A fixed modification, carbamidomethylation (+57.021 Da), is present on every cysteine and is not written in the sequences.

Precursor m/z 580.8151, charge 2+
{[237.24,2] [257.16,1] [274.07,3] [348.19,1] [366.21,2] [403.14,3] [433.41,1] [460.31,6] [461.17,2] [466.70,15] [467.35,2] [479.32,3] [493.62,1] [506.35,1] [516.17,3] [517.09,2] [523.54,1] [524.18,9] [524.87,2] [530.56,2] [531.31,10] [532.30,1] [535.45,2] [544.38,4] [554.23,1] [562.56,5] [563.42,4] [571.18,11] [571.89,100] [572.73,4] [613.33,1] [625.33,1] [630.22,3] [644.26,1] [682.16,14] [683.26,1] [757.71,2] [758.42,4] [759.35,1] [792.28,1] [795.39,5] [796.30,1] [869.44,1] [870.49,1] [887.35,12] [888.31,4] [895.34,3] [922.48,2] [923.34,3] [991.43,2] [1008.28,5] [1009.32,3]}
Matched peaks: 460.31 -> y4; 531.31 -> y5 +A; 887.35 -> y8 +ENI; 524.18 -> y9^2+ +C; 274.07 -> b2 +LC; 630.22 -> b5 +ENI; 895.34 -> b8 +AGH; 571.89 -> p-18^2+; 461.17 -> y4 M+1; 532.30 -> y5 M+1; 888.31 -> y8 M+1
Suggested sequence: LCENIAGHLK[Label:13C(6)]
Reliability: 0.99
Runners-up: none
Calculated monoisotopic mass: 1159.6115 Da
Precursor error: +3.6 ppm
Intensity explained: 55%
Backbone bonds with an ion: 5 of 9
Measured neutral mass: 1159.616 Da

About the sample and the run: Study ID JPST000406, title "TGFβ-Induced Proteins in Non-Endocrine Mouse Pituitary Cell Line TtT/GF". The sample comes from Mus musculus. The sample: strain: TtT/GF; material: cultured cells; silac mix: vehicle (light) and SB431542 TGFβ receptor I inhibitor (heavy); fraction: fraction 15. The proteins had been digested by trypsin. Measured on LTQ Orbitrap. Expect fragment mass errors of up to 0.5 m/z.